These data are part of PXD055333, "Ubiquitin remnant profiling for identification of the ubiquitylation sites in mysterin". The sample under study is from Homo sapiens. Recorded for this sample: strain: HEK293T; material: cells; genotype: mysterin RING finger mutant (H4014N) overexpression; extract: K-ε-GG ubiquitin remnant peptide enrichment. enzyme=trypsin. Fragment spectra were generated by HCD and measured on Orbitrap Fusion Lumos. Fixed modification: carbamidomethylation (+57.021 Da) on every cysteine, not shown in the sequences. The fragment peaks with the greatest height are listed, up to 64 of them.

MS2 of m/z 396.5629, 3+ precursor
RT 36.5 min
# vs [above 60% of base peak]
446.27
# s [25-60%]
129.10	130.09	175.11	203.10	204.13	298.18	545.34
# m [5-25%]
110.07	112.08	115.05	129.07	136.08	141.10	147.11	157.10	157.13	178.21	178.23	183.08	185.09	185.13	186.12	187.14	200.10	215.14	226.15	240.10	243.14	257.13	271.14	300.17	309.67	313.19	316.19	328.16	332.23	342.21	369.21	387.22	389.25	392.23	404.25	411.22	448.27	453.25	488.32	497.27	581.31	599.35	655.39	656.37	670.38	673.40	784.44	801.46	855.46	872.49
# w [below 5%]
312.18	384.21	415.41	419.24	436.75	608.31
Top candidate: TTIAQQVK[GG]GK (99%)
Modifications: a diglycine remnant of ubiquitin on K8
Chemical formula: C50H90N16O17
Calculated monoisotopic mass: 1186.6670 Da
Explained intensity: 69%
Source protein: Vesicle-fusing ATPase (NSF, P46459)
Species: Homo sapiens
Precursor neutral mass: 1186.667 Da
Annotated peaks: y1 +K (147.11), y2 +G (204.13), y3 +K[GG] (446.27), y4 +V (545.34), y5 +Q (673.40), y6 +Q (801.46), y7 +A (872.49), y7^2+ (436.75), b2 +TT (203.10), b3 +I (316.19), b4 +A (387.22), y1-H2O (129.10), y1-NH3 (130.09), y2-H2O (186.12), y5-NH3 (656.37), y6-NH3 (784.44), y7-NH3 (855.46), b2-H2O (185.09), b3-H2O (298.18), b4-H2O (369.21), b5-H2O (497.27), a2 (175.11), IA-CO internal (157.13), IA internal (185.13), TI-CO internal (187.14), AQ internal (200.10), TI internal (215.14), QQ internal (257.13), IAQ internal (313.19), AQQ internal (328.16), VK[GG] internal (342.21)